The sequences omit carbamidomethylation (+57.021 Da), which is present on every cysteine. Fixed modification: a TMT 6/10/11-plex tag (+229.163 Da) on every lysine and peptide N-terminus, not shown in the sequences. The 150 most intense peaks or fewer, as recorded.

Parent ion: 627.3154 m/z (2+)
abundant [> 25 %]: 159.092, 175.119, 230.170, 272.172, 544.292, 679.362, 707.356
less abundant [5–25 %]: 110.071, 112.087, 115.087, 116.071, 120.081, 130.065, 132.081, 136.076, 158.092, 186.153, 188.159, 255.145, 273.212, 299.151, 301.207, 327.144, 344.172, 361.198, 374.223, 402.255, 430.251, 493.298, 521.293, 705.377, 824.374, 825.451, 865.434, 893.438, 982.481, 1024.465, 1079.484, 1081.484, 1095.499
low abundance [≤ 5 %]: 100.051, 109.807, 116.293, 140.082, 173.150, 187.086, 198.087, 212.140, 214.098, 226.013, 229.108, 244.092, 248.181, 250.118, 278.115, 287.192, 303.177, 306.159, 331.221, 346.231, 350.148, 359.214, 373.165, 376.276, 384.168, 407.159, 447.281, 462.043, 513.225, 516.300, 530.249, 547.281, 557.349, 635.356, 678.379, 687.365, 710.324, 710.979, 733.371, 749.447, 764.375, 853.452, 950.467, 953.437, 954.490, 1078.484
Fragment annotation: 112.087 (imm. R-NH3), 136.076 (imm. Y), 158.092 (y1-NH3), 159.092 (imm. W), 175.119 (y1), 230.170 (tag ion), 244.092 (internal EN), 250.118 (internal NY-CO), 273.212 (a1), 278.115 (internal NY), 301.207 (b1), 344.172 (y2-NH3), 350.148 (internal YW), 361.198 (y2), 373.165 (internal WW), 402.255 (a2), 407.159 (internal ENY), 430.251 (b2), 516.300 (a3), 530.249 (y3-NH3), 544.292 (b3), 547.281 (y3), 679.362 (a4), 707.356 (b4), 824.374 (y5), 893.438 (b5), 953.437 (y6)
Ranked matches:
1) AENYWWR [95%]
Elemental formula: C57[13C]4H81N14[15N]O14
Calculated mass: 1252.6192 Da
Error: -2.4 ppm
Species: Homo sapiens
Neutral mass: 1252.616 Da

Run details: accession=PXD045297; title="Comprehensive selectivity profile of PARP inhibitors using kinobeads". Source organism: Homo sapiens. Experimental condition: material: lysate mix of HEK293, K-562, HepG2 cells and placenta; method: kinobeads pull-down, TMT labelled. Digestion was done with trypsin.